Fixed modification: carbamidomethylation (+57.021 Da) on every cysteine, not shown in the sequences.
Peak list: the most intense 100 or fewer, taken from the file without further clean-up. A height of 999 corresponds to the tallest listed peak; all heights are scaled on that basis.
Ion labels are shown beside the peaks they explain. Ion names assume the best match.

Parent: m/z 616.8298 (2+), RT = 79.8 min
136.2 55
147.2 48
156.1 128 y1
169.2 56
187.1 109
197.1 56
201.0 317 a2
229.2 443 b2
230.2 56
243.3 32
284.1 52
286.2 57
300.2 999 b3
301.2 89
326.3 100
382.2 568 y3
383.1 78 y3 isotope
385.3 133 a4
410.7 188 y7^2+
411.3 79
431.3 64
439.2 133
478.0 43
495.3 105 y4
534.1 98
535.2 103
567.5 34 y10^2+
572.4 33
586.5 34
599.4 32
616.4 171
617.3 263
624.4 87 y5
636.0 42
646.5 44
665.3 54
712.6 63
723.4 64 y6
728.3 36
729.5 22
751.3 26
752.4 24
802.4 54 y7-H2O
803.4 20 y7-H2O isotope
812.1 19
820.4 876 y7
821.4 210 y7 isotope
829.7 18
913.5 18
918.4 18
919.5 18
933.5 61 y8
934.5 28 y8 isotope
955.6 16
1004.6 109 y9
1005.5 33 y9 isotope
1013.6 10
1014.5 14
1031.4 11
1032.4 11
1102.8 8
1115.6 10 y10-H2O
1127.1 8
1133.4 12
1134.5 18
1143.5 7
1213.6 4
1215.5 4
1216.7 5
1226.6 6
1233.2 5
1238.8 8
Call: VEALPVELPEH - 0.99
Formula: C56H89N13O18 | Theoretical neutral mass: 1231.6449 Da | Mass error: +0.2 ppm | Cleavages seen: 9 of 10 | Order taken from the database: P9-E10

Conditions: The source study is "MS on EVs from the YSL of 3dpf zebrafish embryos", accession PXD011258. The sample derives from Danio rerio. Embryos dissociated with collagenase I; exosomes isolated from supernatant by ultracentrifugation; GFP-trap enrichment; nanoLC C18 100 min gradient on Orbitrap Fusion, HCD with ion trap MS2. Sample conditions: material: extracellular vesicles. The sample was digested using trypsin. MS/MS on LTQ Orbitrap, fragmentation by HCD. Fragment tolerance: 0.5 m/z.